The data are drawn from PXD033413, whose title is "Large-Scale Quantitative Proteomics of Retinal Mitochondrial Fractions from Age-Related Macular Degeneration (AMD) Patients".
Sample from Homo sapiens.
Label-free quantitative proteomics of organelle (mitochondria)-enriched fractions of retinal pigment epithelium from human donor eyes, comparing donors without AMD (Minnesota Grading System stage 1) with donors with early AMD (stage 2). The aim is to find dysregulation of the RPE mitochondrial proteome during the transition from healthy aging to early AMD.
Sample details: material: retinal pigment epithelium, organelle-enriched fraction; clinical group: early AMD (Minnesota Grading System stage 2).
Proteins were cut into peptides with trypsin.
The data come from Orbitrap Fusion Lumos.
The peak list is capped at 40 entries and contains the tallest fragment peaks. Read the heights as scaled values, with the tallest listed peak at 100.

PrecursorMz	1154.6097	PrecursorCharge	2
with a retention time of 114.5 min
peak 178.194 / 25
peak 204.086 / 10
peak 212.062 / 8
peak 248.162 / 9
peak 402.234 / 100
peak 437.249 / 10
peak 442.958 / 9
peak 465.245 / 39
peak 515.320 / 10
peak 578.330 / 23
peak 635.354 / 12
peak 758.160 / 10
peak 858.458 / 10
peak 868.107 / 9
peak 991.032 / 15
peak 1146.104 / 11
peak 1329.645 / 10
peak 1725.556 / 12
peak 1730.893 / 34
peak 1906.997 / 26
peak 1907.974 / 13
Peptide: EVVHIGPGINTYAVDDLLPGTK
P(correct): 90%
Chemical formula: C104H166N26O33
Calculated monoisotopic mass: 2307.2111 Da
Error: -2.7 ppm
Intensity explained: 74%
Bond coverage: 8 of 21
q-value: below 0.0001
From protein: Leucine-rich repeat, immunoglobulin-like domain and transmembrane domain-containing protein 2 (LRIT2, A6NDA9)
Location: 407-428
Neutral mass: 2307.205 Da
Order not shown by the fragments: E1-V3, P7-V14, D15-L17, P19-G20, T21-K22
Peak annotations:
* 248.162 = y2
* 402.234 = y4
* 437.249 = a4
* 465.245 = b4
* 515.320 = y5
* 578.330 = b5
* 635.354 = b6
* 858.458 = y8
* 991.032 = y19++
* 1146.104 = prec-NH3++
* 1730.893 = y17
* 1906.997 = b18